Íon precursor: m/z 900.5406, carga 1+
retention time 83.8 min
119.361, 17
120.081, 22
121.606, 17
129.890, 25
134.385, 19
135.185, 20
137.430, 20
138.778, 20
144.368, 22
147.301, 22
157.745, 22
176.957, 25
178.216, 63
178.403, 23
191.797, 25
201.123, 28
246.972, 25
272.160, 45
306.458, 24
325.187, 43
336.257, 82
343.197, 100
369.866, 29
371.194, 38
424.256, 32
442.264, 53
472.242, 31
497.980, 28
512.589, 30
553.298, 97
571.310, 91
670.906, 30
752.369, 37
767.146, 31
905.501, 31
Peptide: SLAAVEVLV [0.98]
Modified residues: none; Chemical formula: C41H73N9O13; Theoretical neutral mass: 899.5328 Da; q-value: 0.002; Source protein: Mediator of RNA polymerase II transcription subunit 13 (MED13, Q9UHV7); Measured neutral mass: 899.533 Da; Stretches of unproven order: S1-L2, V7-V9
Peaks accounted for:
119.361, 17 <?>
120.081, 22 <?>
121.606, 17 <?>
129.890, 25 <?>
134.385, 19 <?>
135.185, 20 <?>
137.430, 20 <?>
138.778, 20 <?>
144.368, 22 <?>
147.301, 22 <?>
157.745, 22 <?>
176.957, 25 <?>
178.216, 63 <?>
178.403, 23 <?>
191.797, 25 <?>
201.123, 28 <b2>
246.972, 25 <?>
272.160, 45 <b3>
306.458, 24 <?>
325.187, 43 <b4-H2O>
336.257, 82 <?>
343.197, 100 <b4>
369.866, 29 <?>
371.194, 38 <int. AAVE>
424.256, 32 <b5-H2O>
442.264, 53 <b5>
472.242, 31 <?>
497.980, 28 <?>
512.589, 30 <?>
553.298, 97 <b6-H2O>
571.310, 91 <b6>
670.906, 30 <?>
752.369, 37 <?>
767.146, 31 <?>
905.501, 31 <?>

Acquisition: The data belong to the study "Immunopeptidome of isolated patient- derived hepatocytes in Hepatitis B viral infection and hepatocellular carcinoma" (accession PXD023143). The analysed material came from Homo sapiens. Sample details: extract: HLA-I bound peptides (immunoprecipitation). Protease digestion: not performed. Instrument: Orbitrap Fusion Lumos; fragmentation: HCD.